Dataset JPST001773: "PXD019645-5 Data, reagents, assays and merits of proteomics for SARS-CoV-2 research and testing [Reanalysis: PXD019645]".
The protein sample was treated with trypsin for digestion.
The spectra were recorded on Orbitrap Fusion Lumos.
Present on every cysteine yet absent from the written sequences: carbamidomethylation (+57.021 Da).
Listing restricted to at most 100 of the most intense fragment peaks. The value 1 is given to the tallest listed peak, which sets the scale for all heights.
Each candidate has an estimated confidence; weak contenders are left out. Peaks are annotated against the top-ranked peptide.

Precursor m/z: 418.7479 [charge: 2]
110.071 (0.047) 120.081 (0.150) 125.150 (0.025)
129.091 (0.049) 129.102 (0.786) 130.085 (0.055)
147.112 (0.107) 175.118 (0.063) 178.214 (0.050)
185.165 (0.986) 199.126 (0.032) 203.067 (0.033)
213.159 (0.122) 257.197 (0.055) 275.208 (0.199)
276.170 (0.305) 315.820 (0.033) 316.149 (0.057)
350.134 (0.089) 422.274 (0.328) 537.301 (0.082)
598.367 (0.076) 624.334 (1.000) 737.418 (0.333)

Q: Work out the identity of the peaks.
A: y1 147.11 | y2 275.21 | y3 422.27 | y4 537.30 | y5 624.33 | y6 737.42 | b2 213.16 | y1-H2O 129.10 | y1-NH3 130.09 | y2-H2O 257.20 | a2 185.17 | int SD 203.07 | int FK 276.17 | int ISD 316.15 | int SDF 350.13 | imm. F 120.08

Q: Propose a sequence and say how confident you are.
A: VISDFKK, probability 0.99

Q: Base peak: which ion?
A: mz=624.334; ion=y5; description=the last 5 residues (SDFKK), charge 1+